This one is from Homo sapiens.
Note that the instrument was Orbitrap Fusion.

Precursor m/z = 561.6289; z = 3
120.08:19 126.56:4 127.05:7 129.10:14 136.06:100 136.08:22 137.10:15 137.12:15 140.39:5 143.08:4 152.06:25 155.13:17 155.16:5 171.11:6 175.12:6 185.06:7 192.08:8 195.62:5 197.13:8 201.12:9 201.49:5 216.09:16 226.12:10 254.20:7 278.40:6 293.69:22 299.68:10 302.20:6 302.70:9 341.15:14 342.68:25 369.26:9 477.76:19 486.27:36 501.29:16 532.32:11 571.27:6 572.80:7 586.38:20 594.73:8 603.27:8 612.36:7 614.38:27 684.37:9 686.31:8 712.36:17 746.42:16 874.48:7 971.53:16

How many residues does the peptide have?
Length: 13 residues.

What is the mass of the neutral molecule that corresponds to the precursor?
First m/z − 1.00728, then × 3: 1681.865 Da.

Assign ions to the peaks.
{"y8++": 486.27, "b5-H3PO4": 614.38, "imm. Y": 136.08, "b8-H3PO4++": 477.76, "y1": 155.13, "b5": 712.36, "y8": 971.53, "y6": 746.42, "b4-H3PO4": 501.29, "y1-H2O": 137.12, "PQD internal": 341.15, "y4": 532.32, "y3": 369.26, "a5": 684.37, "y7": 874.48}

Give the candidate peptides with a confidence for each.
1. R[+10.0083]K[+8.0142]S[+79.9663]ELPQDVYTIK[+8.0142] | 99%